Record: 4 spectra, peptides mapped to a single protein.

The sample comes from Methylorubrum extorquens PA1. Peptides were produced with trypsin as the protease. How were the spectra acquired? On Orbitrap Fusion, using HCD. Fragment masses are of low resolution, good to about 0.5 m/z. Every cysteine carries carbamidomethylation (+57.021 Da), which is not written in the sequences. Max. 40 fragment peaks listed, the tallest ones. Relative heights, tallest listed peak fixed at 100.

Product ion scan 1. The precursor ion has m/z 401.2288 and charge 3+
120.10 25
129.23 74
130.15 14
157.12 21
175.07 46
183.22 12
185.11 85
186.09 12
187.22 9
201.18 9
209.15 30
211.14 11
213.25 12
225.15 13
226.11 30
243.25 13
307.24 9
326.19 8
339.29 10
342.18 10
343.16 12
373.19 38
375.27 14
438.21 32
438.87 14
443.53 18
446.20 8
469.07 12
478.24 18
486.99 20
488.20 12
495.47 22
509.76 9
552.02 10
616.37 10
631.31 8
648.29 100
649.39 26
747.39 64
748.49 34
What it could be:
- VLNKVCDVVR 99%
What each peak is: 157.12: y1-H2O | 175.07: y1 | 185.11: a2 | 213.25: b2 | 373.19: y3 | 438.21: y7²⁺ | 495.47: y8²⁺ | 552.02: y9²⁺ | 648.29: y5 | 649.39: y5 isotope | 747.39: y6 | 748.49: y6 isotope

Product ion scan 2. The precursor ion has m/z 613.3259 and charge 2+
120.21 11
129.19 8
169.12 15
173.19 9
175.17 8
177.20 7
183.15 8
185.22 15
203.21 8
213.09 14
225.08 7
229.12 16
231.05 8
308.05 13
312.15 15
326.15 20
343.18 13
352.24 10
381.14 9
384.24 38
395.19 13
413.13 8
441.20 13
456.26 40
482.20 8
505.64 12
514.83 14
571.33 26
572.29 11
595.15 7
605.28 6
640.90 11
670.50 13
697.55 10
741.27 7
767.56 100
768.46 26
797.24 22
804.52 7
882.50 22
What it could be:
- ETLDPVDLPAR 99%
What each peak is: 175.17: y1 | 203.21: a2 | 213.09: b2-H2O | 229.12: y2-NH3 | 231.05: b2 | 326.15: b3-H2O or y3-NH3 | 343.18: y3 | 384.24: y7²⁺ | 441.20: b4-H2O | 456.26: y4 | 571.33: y5 | 572.29: y5 isotope | 670.50: y6 | 767.56: y7 | 768.46: y7 isotope | 882.50: y8

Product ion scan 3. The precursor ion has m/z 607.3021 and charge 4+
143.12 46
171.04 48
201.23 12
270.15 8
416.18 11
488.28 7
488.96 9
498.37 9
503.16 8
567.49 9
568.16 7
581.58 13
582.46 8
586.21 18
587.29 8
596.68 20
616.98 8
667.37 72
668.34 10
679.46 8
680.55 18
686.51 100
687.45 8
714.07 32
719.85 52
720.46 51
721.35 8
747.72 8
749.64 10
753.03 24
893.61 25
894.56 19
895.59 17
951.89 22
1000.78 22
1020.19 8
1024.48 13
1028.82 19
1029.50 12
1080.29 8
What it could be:
- AVVTGPDGSERPVHMGSYGIGPSR 99%
What each peak is: 143.12: a2 | 171.04: b2 | 270.15: b3 | 416.18: y4 | 568.16: y6-H2O | 581.58: y11²⁺ | 586.21: y6 | 587.29: y6 isotope | 667.37: y19³⁺ | 679.46: y13²⁺ | 719.85: y21³⁺ | 753.03: y22³⁺ | 893.61: y9 | 951.89: y18²⁺ | 1024.48: y10 | 1028.82: y20²⁺

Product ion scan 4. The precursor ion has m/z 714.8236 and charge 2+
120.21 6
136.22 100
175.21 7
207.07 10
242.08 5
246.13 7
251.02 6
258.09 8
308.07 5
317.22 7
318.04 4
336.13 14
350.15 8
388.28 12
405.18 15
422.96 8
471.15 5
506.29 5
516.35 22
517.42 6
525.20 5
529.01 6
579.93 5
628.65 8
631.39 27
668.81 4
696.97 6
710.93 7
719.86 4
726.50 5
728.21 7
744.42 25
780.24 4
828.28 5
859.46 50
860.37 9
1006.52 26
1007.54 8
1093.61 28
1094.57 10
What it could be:
- DGYSFDIDQAAAR 99%
What each peak is: 120.21: imm F | 136.22: imm Y | 175.21: y1 | 246.13: y2 | 308.07: a3 | 317.22: y3 | 336.13: b3 | 388.28: y4 | 405.18: b4-H2O | 516.35: y5 | 517.42: y5 isotope | 631.39: y6 | 726.50: y7-H2O | 744.42: y7 | 780.24: b7-H2O | 859.46: y8 | 860.37: y8 isotope | 1006.52: y9 | 1007.54: y9 isotope | 1093.61: y10 | 1094.57: y10 isotope

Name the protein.
Proline--tRNA ligase (proS, A9W1L5).

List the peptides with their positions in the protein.
VLNKVCDVVR (49-58), DGYSFDIDQAAAR (159-171), AVVTGPDGSERPVHMGSYGIGPSR (300-323), ETLDPVDLPAR (427-437).

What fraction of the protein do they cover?
A total of 58 of 441 residues (13%).